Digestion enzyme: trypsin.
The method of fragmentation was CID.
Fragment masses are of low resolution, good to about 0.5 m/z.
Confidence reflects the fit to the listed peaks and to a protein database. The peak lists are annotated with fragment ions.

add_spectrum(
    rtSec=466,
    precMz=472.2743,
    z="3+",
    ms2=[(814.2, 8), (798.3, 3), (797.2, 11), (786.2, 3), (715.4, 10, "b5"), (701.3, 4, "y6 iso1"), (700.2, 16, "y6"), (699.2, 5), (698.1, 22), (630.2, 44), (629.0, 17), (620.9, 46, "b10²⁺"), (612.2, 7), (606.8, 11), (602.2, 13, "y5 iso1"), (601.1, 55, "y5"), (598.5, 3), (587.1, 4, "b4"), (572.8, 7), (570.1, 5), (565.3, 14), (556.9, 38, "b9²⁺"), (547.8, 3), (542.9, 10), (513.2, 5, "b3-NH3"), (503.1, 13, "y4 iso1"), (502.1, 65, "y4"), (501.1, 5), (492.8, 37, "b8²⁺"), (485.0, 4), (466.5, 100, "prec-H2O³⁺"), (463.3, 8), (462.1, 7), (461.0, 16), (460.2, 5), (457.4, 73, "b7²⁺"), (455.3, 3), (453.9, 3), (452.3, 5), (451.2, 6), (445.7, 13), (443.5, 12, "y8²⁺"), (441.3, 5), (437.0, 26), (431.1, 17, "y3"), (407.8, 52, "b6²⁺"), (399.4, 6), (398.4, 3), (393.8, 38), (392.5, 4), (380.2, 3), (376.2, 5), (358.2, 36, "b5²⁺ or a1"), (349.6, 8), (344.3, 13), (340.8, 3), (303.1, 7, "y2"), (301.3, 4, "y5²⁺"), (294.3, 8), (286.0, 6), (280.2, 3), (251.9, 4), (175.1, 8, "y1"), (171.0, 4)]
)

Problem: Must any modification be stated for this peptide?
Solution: Yes. To report: a TMT 6/10/11-plex tag on the N-terminus.

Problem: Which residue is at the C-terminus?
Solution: Arginine, R.

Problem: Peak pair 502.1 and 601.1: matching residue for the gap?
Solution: The difference is 99.0, which corresponds to valine (V), residue mass 99.1.

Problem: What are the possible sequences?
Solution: (+229.16)-RGSGQVVAQQR
Reliability: secure

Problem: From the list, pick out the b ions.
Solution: b4, b5, b6, b7, b8, b9 and b10.